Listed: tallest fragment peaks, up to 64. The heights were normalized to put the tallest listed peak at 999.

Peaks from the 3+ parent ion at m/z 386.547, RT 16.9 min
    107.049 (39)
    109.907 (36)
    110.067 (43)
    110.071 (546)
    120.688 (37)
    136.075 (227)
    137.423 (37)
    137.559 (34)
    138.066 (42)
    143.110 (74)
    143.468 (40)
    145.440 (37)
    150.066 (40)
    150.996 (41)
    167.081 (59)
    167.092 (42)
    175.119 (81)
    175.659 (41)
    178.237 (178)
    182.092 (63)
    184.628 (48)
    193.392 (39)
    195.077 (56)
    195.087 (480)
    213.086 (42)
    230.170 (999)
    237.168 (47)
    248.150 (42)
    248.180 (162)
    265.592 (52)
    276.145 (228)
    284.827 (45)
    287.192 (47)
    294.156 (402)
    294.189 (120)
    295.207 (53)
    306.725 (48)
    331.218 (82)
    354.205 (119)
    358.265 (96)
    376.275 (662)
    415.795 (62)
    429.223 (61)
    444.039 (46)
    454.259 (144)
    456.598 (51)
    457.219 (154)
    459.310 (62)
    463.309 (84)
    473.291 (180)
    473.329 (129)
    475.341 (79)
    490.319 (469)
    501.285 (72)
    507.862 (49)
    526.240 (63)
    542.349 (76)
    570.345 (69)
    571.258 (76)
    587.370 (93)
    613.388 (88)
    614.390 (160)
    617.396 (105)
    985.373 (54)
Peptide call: HGVYNPNK[+229.1629]
Est. probability: 99%
PTMs: a TMT 6/10/11-plex tag on K8
Formula: C49[13C]4H81N14[15N]O14
Monoisotopic mass: 1156.6192 Da
Intensity explained: 61%
Bond coverage: 6 of 7
Measured neutral mass: 1156.619 Da
Ions assigned:
imm(H): 110.07
imm(Y): 136.08
a2: 167.09
b2: 195.09
tag ion: 230.17
b3-H2O: 276.15
b3: 294.16
y3^2: 294.19
y1-H2O: 358.27
y1: 376.28
a4: 429.22
b4: 457.22
y2-NH3: 473.29
y2: 490.32
y3-NH3: 570.35
b5: 571.26
y3: 587.37

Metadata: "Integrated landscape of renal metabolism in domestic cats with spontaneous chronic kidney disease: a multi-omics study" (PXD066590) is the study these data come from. Sample species: Felis catus. Sample conditions: material: kidney medulla. The digesting enzyme was trypsin. Instrument | Orbitrap Fusion Lumos.